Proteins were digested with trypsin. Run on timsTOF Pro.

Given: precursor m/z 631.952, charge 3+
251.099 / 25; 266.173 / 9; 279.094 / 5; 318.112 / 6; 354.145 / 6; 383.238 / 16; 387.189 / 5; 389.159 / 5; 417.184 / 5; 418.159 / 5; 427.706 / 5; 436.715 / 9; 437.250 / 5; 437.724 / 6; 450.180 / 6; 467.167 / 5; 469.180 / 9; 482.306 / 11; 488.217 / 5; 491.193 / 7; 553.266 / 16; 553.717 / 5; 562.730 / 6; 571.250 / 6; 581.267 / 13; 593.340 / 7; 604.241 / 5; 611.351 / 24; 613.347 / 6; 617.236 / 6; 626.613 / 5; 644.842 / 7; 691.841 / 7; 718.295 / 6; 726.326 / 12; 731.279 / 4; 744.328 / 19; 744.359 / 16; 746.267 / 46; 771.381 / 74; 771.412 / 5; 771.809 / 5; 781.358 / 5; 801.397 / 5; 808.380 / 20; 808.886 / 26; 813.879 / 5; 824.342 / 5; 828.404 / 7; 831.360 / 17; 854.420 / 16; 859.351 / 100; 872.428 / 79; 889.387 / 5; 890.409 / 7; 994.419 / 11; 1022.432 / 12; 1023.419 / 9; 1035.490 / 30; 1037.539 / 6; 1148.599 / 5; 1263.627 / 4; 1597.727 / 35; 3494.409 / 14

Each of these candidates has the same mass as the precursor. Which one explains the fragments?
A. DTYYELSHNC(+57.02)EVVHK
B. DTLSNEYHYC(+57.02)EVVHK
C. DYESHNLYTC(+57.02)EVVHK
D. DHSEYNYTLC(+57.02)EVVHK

Option C. b and y ions matched to peaks: 4 for A, 4 for B, 13 for C and 6 for D.

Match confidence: 99%
Identified fragments:
ion	m/z
y3	383.24
y4	482.31
y5	611.35
y6	771.38
y7	872.43
y7^2	436.72
y8	1035.49
y9	1148.60
y13^2	808.38
b2	279.09
b6	746.27
b7	859.35
b8	1022.43
y5-H2O	593.34
y7-H2O	854.42
y7-H2O^2	427.71
y11-NH3^2	691.84
y13-H2O	1597.73
b9-NH3^2	553.72
a2	251.10
a7	831.36
a8	994.42
internal-C(+57.02)EVV	488.22
y13^2+i	808.89